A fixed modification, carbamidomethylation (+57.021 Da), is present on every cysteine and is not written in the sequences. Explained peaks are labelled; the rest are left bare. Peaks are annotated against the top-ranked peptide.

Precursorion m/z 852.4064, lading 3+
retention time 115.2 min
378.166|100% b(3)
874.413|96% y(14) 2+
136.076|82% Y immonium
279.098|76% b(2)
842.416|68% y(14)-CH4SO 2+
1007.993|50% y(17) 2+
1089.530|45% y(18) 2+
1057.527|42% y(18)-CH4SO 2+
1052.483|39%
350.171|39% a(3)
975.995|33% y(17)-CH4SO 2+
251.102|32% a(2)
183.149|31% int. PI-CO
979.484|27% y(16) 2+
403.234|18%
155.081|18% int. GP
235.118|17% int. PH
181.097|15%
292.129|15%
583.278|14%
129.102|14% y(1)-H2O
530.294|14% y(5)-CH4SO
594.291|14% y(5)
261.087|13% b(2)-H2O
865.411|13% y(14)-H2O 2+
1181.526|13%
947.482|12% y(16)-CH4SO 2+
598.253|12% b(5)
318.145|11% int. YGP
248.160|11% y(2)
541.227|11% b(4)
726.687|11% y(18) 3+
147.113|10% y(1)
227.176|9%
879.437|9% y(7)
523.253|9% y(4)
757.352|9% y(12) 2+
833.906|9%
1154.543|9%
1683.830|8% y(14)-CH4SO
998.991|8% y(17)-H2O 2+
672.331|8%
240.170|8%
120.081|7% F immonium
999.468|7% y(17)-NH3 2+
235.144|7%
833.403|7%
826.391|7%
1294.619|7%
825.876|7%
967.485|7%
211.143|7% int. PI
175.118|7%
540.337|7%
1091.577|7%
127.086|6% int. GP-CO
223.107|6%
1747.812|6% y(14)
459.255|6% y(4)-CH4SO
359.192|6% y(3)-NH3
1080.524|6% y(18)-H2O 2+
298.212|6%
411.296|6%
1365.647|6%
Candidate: [Formyl]-SYVYGPIPHTFDRDWVAM[Oxidation]QTK 0.70; else S[Formyl]YVYGPIPHTFDRDWVAM[Oxidation]QTK 0.20
Same sequence; the site is what is uncertain.
Protein's organism: Mus musculus

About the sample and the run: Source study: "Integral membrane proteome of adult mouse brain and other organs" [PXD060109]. The sample derives from Mus musculus. The sample: genotype: wild type; material: heart; extract: integral membrane fraction (carbonate-extracted); time: adult. Protease for the digest: trypsin.